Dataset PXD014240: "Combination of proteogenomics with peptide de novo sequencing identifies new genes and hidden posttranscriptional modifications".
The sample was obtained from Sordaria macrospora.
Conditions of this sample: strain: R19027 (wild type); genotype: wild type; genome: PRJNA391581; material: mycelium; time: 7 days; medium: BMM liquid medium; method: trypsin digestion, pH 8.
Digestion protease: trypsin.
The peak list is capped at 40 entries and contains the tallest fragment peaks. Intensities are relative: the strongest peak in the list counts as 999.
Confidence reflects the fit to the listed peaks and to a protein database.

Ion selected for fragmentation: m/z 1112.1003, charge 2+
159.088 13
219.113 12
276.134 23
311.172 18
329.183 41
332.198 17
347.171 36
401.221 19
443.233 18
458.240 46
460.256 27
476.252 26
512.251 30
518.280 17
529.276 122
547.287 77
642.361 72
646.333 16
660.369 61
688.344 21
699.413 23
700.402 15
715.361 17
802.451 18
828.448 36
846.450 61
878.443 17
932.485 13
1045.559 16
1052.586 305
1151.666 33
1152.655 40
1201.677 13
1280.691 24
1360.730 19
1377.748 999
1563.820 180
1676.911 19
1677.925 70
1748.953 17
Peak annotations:
699.413 → y(7)
1052.586 → y(11)
1151.666 → y(12) +V
1280.691 → y(13) +E
1377.748 → y(14) +P
1563.820 → y(15) +W
1676.911 → y(16) +L
329.183 → b(3) +SIQ
476.252 → b(4) +F
547.287 → b(5) +A
660.369 → b(6) +L
846.450 → b(7) +W
401.221 → y(4)-NH3
518.280 → y(11)-NH3^2
1360.730 → y(14)-NH3
311.172 → b(3)-H2O
458.240 → b(4)-H2O
529.276 → b(5)-H2O
642.361 → b(6)-H2O
828.448 → b(7)-H2O
219.113 → internal FA
276.134 → internal QF
332.198 → internal FAL
347.171 → internal QFA
460.256 → internal IQFA
512.251 → internal WPEV
ID: SIQFALWPEVPAANPALTAAR, good
Matched intensity: 89% | Cleavages seen: 9 of 20 | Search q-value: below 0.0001 | From protein: leucine--tRNA ligase (SMACR_08166, A0A8S8ZKG9) | Position in protein: 925-945 | Taxon: Sordaria macrospora | Observed mass: 2222.186 Da